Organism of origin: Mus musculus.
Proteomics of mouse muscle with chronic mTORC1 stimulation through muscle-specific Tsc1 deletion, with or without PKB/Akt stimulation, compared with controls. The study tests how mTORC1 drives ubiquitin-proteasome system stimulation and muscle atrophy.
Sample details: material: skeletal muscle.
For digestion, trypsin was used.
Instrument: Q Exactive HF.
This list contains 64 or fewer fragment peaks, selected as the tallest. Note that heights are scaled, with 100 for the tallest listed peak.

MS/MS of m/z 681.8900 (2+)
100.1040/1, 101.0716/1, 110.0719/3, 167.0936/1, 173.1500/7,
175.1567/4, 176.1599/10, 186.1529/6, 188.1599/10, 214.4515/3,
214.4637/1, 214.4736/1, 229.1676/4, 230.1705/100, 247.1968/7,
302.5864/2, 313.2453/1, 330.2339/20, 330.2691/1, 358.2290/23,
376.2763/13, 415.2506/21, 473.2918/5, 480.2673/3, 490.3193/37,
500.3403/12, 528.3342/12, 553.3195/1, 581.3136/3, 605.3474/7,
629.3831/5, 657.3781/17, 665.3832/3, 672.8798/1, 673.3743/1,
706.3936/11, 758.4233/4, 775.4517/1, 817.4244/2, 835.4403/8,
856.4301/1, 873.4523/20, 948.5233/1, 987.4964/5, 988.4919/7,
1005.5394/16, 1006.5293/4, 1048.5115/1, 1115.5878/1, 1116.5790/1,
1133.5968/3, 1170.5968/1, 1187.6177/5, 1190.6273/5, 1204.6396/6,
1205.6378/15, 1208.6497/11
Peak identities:
376.2763: y1+ +K(+229.16)
490.3193: y2+ +N
605.3474: y3+ +D
706.3936: y4+ +T
835.4403: y5+ +E
948.5233: y6+ +L
1005.5394: y7+ +G
358.2290: b1+ +(+229.16)-Q
415.2506: b2+ +G
528.3342: b3+ +L
657.3781: b4+ +E
758.4233: b5+ +T
873.4523: b6+ +D
987.4964: b7+ +N
473.2918: y2-NH3+
817.4244: y5-H2O+
856.4301: b6-NH3+
330.2339: a1+
500.3403: a3+
629.3831: a4+
672.8798: precursor-H2O++
673.3743: precursor-NH3++
101.0716: imm. Q
230.1705: cleaved tag
Top hit: (+229.16)-QGLETDNK(+229.16) (confidence 99%)
Modified residues: a TMT 6/10/11-plex tag on the N-terminus and a TMT 6/10/11-plex tag on K8
Monoisotopic mass: 1361.7556 Da
Intensity explained: 72%
Bonds covered: 7 of 7
Source protein: Myosin-10 (Myh10, Q61879)
Residues: 1227-1234
Order not shown by the fragments: none